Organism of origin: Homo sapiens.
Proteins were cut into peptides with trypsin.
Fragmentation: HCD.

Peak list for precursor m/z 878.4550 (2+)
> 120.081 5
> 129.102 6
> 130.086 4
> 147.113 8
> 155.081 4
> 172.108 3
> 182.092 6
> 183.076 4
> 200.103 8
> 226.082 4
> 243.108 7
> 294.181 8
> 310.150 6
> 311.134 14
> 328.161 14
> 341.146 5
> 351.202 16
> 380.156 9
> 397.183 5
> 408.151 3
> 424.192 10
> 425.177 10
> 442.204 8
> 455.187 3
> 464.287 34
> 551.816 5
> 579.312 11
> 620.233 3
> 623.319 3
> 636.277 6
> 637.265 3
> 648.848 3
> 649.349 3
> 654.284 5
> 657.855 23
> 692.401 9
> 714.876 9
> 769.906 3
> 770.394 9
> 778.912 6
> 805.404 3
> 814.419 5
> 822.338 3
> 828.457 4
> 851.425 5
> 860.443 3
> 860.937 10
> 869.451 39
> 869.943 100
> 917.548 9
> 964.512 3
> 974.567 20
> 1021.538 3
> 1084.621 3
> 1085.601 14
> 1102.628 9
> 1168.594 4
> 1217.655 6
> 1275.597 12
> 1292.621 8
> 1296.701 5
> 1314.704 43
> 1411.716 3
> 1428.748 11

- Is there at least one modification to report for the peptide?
  No, nothing to report.

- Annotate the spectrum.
  147.113 = y1 +K | 294.181 = y2 +F | 351.202 = y3 +G | 464.287 = y4 +L | 579.312 = y5 +D | 692.401 = y6 +L | 917.548 = y8 +PK | 974.567 = y9 +G | 1102.628 = y10 +Q | 551.816 = y10++ | 1217.655 = y11 +D | 1314.704 = y12 +P | 657.855 = y12++ | 1428.748 = y13 +N | 714.876 = y13++ | 778.912 = y14++ +Q | 814.419 = y15++ +A | 200.103 = b2 +QA | 328.161 = b3 +Q | 442.204 = b4 +N | 654.284 = b6 +PD | 1292.621 = b12 | 805.404 = b15++ +LGF | 129.102 = y1-H2O | 130.086 = y1-NH3 | 1084.621 = y10-H2O | 1085.601 = y10-NH3 | 1296.701 = y12-H2O | 648.848 = y12-H2O++ | 649.349 = y12-NH3++ | 1411.716 = y13-NH3 | 769.906 = y14-H2O++ | 770.394 = y14-NH3++ | 182.092 = b2-H2O | 183.076 = b2-NH3 | 310.150 = b3-H2O | 311.134 = b3-NH3 | 424.192 = b4-H2O | 425.177 = b4-NH3 | 636.277 = b6-H2O | 822.338 = b8-NH3 | 1275.597 = b12-NH3 | 172.108 = a2 | 869.451 = prec-H2O++ | 869.943 = prec-NH3++ | 155.081 = int. GP | 243.108 = int. QN | 341.146 = int. PDQ | 455.187 = int. QNPD | 120.081 = imm(F)

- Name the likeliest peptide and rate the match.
  QAQNPDQGPKLDLGFK
Probability correct: 0.99
Alternative assignments: n/a